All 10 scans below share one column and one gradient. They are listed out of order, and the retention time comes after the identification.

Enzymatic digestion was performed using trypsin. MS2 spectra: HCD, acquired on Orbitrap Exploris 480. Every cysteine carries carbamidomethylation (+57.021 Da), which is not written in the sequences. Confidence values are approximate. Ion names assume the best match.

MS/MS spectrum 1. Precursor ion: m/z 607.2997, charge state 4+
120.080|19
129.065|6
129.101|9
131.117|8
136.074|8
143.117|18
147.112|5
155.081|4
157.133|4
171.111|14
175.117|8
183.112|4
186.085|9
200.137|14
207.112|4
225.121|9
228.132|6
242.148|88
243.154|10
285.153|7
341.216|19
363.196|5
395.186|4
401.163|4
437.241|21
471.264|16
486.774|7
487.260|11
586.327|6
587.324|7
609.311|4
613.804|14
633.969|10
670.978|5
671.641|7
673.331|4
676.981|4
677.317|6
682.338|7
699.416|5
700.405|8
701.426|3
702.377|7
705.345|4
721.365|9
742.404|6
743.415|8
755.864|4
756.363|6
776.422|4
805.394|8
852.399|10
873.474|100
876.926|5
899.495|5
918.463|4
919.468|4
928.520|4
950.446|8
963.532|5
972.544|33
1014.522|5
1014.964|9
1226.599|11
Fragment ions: y1 = 175.117; y4 = 471.264; y10 = 1226.599; y10²⁺ = 613.804; y11²⁺ = 682.338; y12²⁺ = 755.864; y14²⁺ = 876.926; y15²⁺ = 950.446; y15³⁺ = 633.969; y16²⁺ = 1014.964; y16³⁺ = 676.981; b2 = 171.111; b3 = 285.153; y11-H2O²⁺ = 673.331; a2 = 143.117; imm(F) = 120.080; y16³⁺ isotope = 677.317; y12²⁺ isotope = 756.363
Rank 1: VANLEFNQFHPTCLFHPQAR, secure, 99%
Recorded at 42.5 min

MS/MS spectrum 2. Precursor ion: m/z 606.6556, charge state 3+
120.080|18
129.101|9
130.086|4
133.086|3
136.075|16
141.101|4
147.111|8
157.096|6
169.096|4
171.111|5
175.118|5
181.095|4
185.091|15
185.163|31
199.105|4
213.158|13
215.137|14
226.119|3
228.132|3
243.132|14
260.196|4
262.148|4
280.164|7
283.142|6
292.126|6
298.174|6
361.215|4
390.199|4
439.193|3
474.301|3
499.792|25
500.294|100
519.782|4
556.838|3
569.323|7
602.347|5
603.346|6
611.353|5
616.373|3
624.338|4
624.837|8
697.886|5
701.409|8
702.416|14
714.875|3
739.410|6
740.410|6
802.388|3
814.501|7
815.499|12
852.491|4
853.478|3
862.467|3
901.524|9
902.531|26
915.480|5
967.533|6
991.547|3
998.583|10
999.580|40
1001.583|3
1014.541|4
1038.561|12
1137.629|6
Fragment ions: y1 = 175.118; y2 = 262.148; y3 = 361.215; y4 = 474.301; y5 = 611.353; y6 = 739.410; y7 = 852.491; y8 = 967.533; y9 = 1038.561; y9²⁺ = 519.782; y10 = 1137.629; y10²⁺ = 569.323; y12²⁺ = 714.875; b2 = 243.132; b3 = 390.199; y11-H2O²⁺ = 624.338; y11-NH3²⁺ = 624.837; a2 = 215.137; internal FYQ = 439.193; imm(F) = 120.080; imm(Y) = 136.075
Rank 1: LEFYQVADLQHIVSR, secure, 99%
Recorded at 47.1 min

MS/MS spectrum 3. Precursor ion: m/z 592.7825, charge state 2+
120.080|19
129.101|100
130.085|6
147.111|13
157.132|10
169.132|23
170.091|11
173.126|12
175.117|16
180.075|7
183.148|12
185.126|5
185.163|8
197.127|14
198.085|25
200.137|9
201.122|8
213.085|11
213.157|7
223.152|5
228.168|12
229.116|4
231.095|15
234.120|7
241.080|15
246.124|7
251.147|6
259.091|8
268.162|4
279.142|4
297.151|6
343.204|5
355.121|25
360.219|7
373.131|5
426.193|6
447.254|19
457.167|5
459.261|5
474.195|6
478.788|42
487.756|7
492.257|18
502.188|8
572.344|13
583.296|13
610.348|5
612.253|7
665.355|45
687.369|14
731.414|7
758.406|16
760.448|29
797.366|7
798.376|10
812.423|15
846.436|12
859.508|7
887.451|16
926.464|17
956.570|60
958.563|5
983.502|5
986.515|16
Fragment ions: y1 = 147.111; y4 = 360.219; y5 = 447.254; y7 = 665.355; y8 = 812.423; y9 = 926.464; b2 = 259.091; b3 = 373.131; y1-H2O = 129.101; y1-NH3 = 130.085; y2-H2O = 228.168; b2-H2O = 241.080; b3-H2O = 355.121; b4-H2O = 502.188; a2 = 231.095; imm(F) = 120.080
Rank 1: EENFAFSGGVK, secure, 99%
Recorded at 30.5 min

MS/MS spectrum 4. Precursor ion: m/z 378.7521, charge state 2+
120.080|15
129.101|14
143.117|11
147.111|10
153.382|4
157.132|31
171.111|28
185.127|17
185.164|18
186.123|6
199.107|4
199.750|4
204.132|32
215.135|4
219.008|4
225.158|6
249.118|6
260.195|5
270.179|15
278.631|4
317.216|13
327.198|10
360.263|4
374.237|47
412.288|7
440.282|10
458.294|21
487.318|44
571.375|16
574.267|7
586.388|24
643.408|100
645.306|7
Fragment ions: y1 = 147.111; y2 = 204.132; y3 = 317.216; y4 = 374.237; y5 = 487.318; y6 = 586.388; y7 = 643.408; b2 = 171.111; b3 = 270.179; b5 = 440.282; y1-H2O = 129.101; y2-H2O = 186.123; a2 = 143.117; a5 = 412.288; internal GVLG = 327.198
Rank 1: LGVLGLGK, secure, 99%
Recorded at 34.1 min

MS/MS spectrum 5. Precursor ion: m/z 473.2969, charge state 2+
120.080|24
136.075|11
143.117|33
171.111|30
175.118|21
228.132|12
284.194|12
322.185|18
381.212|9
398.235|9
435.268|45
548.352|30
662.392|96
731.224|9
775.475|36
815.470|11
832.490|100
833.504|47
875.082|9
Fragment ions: y1 = 175.118; y2 = 322.185; y3 = 435.268; y4 = 548.352; y5 = 662.392; y6 = 775.475; y7 = 832.490; b2 = 171.111; b3 = 284.194; b4 = 398.235; y7-NH3 = 815.470; b4-NH3 = 381.212; a2 = 143.117; internal LN = 228.132; imm(F) = 120.080
Rank 1: LGLNLLFR, secure, 99%
Recorded at 49.9 min

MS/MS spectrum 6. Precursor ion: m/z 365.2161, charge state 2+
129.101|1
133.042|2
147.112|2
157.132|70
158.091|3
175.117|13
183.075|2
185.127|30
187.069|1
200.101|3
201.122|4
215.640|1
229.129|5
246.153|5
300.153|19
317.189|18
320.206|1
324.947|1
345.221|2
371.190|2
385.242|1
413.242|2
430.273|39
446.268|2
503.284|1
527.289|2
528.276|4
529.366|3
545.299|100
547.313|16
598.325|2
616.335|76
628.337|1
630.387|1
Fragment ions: y1 = 175.117; y2 = 246.153; y3 = 317.189; y4 = 430.273; y4²⁺ = 215.640; y5 = 545.299; y6 = 616.335; b2 = 185.127; b3 = 300.153; y1-NH3 = 158.091; y2-NH3 = 229.129; y5-H2O = 527.289; y5-NH3 = 528.276; y6-H2O = 598.325; a2 = 157.132; internal AD = 187.069; internal ADLA = 371.190
Rank 1: LADLAAR, probable, 95%
Recorded at 18.0 min

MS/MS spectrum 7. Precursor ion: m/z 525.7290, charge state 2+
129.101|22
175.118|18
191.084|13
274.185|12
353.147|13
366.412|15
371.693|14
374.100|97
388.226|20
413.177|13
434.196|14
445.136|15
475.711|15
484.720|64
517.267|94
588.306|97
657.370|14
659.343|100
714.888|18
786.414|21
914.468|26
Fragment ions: y1 = 175.118; y2 = 274.185; y3 = 388.226; y4 = 517.267; y5 = 588.306; y6 = 659.343; b3-H2O = 374.100; b4-H2O = 445.136
Rank 1: EDM[Oxidation]AAENVR, secure, 99%
Recorded at 11.7 min

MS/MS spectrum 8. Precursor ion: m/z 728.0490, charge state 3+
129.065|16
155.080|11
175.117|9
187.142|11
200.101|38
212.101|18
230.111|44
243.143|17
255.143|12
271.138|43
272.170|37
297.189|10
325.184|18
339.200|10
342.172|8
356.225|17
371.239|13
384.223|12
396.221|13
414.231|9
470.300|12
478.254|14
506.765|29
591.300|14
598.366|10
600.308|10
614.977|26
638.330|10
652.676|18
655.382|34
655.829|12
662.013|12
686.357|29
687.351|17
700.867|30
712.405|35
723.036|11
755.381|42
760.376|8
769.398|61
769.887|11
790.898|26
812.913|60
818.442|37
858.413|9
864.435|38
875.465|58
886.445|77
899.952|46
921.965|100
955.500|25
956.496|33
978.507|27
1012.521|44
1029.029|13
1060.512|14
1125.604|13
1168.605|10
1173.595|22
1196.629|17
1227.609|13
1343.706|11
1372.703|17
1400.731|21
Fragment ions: y1 = 175.117; y2 = 272.170; y3 = 371.239; y4 = 470.300; y5 = 598.366; y6 = 655.382; y7 = 818.442; y8 = 955.500; y8²⁺ = 478.254; y10 = 1168.605; y12 = 1372.703; y13²⁺ = 755.381; y14²⁺ = 790.898; y15²⁺ = 864.435; y16²⁺ = 899.952; y17²⁺ = 956.496; b2 = 129.065; b3 = 200.101; b4 = 271.138; b5 = 384.223; b13 = 1227.609; y2-NH3 = 255.143; a4 = 243.143; a5 = 356.225
Rank 1: AGAALAFAHGFNVHYGQVVPR, secure, 99%
Recorded at 39.7 min

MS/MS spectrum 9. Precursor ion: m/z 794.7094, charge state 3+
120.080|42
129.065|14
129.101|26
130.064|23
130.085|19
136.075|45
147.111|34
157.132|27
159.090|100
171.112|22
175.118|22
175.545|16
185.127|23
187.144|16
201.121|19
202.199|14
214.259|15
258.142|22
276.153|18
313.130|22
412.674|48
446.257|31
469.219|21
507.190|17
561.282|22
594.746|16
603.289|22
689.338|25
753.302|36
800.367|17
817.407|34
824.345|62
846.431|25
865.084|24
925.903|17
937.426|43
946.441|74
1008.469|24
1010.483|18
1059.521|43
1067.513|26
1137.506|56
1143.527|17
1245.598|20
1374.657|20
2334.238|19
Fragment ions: y1 = 147.111; y2 = 276.153; y4 = 446.257; y5 = 561.282; y6 = 689.338; y7 = 817.407; y8 = 946.441; y9 = 1059.521; y10 = 1245.598; y11 = 1374.657; b6²⁺ = 313.130; b7 = 753.302; b8 = 824.345; b8²⁺ = 412.674; b9 = 937.426; b9²⁺ = 469.219; b10 = 1008.469; b11 = 1137.506; y1-H2O = 129.101; y1-NH3 = 130.085; y2-H2O = 258.142; y7-NH3 = 800.367; internal AL-CO = 157.132; internal GI = 171.112; internal AL = 185.127; imm(W) = 159.090
Rank 1: AHCANAQALAEWLEQQDGIEK, secure, 99%
Recorded at 45.6 min

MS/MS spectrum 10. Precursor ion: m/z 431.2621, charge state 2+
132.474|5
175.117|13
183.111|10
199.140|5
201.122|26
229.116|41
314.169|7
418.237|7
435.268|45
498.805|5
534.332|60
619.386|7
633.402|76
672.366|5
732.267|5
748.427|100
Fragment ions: y1 = 175.117; y3 = 435.268; y4 = 534.332; y5 = 633.402; y6 = 748.427; b2 = 229.116; y3-NH3 = 418.237; a2 = 201.122; internal VV = 199.140; internal DVV = 314.169
Rank 1: IDVVFIR, secure, 99%
Recorded at 39.5 min